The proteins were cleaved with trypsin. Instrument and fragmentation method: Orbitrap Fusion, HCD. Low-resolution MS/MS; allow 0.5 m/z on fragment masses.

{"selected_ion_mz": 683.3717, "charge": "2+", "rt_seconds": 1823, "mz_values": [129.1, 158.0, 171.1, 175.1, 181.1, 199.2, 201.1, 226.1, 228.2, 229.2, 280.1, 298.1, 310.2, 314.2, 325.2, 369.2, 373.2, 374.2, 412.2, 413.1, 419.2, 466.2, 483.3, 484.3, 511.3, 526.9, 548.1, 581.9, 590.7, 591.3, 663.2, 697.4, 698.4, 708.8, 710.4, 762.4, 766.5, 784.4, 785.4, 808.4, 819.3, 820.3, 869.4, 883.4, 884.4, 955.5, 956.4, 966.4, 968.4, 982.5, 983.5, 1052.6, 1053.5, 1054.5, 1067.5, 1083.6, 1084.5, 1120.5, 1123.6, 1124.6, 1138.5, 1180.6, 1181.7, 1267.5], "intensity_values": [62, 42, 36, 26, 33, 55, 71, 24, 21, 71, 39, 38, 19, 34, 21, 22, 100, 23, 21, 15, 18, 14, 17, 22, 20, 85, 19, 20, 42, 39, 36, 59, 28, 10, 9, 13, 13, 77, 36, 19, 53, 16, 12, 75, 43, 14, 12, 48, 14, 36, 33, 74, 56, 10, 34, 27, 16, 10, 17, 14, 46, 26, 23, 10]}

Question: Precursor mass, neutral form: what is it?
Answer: Using (m/z − 1.00728) × 2, the mass is 1364.729 Da.

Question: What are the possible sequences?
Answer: NAPTVVSPQVPEK
Conf.: confident

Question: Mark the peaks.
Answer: {"129.1": "y1-H2O", "158.0": "a2", "373.2": "y3", "374.2": "y3 iso1", "466.2": "b5-NH3", "483.3": "b5", "581.9": "y11-H2O++", "697.4": "y6", "698.4": "y6 iso1", "784.4": "y7", "785.4": "y7 iso1", "883.4": "y8", "884.4": "y8 iso1", "982.5": "y9", "1083.6": "y10", "1084.5": "y10 iso1", "1180.6": "y11", "1181.7": "y11 iso1"}

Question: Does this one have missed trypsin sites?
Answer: It has none.